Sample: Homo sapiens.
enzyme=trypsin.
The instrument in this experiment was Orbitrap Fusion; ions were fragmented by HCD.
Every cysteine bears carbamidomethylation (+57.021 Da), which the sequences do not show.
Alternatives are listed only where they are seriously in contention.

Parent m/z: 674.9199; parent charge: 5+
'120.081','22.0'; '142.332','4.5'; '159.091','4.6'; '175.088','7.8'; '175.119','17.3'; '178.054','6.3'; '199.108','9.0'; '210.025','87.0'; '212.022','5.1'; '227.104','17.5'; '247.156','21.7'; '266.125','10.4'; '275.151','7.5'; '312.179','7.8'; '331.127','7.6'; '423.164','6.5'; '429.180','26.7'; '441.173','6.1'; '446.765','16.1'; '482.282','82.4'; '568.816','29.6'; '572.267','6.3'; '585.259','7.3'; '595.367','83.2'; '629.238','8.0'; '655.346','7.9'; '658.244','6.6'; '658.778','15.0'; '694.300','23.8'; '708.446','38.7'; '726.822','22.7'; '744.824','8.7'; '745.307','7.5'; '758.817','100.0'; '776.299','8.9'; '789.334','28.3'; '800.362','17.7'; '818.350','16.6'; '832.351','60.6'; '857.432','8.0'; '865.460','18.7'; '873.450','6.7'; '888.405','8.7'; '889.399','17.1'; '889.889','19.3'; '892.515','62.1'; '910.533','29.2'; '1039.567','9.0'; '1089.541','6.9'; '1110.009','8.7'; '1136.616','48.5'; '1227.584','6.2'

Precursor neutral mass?
Computed: 3369.563 Da. Method: (m/z − 1.00728) × 5.

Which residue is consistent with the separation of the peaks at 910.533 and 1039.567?
Peak-to-peak difference 129.034; matches glutamate (E), residue mass 129.043.

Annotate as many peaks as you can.
y1 +R = 175.12, y2 +H = 312.18, y4 +GL = 482.28, y5 +L = 595.37, y6 +L = 708.45, y7 +W[+15.9949] = 910.53, y8 +E = 1039.57, y9 +P = 1136.62, y9^2+ = 568.82, b2 +HQ = 266.13, b6 = 789.33, b7 +V = 888.41, b10^2+ +GSH = 585.26, b11^2+ +M[+15.9949] = 658.78, b12^2+ +A = 694.30, b13^2+ +E = 758.82, b14^2+ +F = 832.35, b5-18 = 658.24, int PE-28 = 199.11, int PE = 227.10, int TGGD = 331.13, int PEW[+15.9949] = 429.18, int PEW[+15.9949]LL = 655.35, immonium F = 120.08, immonium W = 159.09

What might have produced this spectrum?
HQCSYLVGSHM[+15.9949]AEFLQTGGDPEW[+15.9949]LLGLHR - 0.90